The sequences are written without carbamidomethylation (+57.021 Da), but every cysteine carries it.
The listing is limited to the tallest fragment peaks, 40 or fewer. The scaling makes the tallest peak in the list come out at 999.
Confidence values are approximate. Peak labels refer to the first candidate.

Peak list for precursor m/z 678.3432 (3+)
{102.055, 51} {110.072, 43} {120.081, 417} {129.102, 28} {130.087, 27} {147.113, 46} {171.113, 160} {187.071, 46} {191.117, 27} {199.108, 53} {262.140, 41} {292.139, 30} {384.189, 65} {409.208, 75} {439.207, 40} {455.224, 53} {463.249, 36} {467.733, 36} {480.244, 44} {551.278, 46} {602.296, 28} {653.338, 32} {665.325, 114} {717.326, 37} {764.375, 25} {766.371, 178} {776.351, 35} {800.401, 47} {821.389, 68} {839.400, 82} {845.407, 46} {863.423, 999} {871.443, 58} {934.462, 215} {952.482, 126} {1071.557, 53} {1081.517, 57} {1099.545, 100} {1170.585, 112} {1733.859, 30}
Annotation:
* 102.055 = immonium E
* 110.072 = immonium H
* 120.081 = immonium F
* 129.102 = y1-H2O
* 130.087 = y1-NH3
* 147.113 = y1
* 171.113 = b2
* 187.071 = int(GE)
* 199.108 = int(PT)
* 262.140 = y2
* 292.139 = int(PGH)
* 384.189 = int(APTN)
* 409.208 = y3
* 439.207 = int(PGHF)
* 455.224 = int(PTNAA)
* 467.733 = y9++
* 480.244 = y4
* 551.278 = y5
* 602.296 = int(PTNAAF)
* 653.338 = int(PGHFTL)
* 665.325 = y6
* 766.371 = y7
* 821.389 = b8-H2O
* 839.400 = b8
* 845.407 = y8-H2O
* 863.423 = y8
* 934.462 = y9
* 952.482 = b9
* 1071.557 = a10
* 1081.517 = y10
* 1099.545 = b10
* 1170.585 = b11
* 1733.859 = y16
Proposed sequence: LGEPGHFTLFAPTNAAFDK
Estimated probability: 0.99
Modifications: none | Calculated monoisotopic mass: 2032.0054 Da | Precursor error: +1.2 ppm | Backbone bonds with an ion: 13 of 18 | Protein match: Periostin (postnb, A0A0R4IS83) | Protein positions: 263-281 | Precursor neutral mass: 2032.008 Da | Stretches of unproven order: L1-G2, P4-T8

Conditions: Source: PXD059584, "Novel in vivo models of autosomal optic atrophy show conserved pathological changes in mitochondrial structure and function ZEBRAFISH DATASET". organism=Danio rerio. The peptides come from proteins digested with trypsin. Instrument for these spectra: Q Exactive. Fragment m/z values are singly charged equivalents where a charge could be assigned, and as recorded otherwise.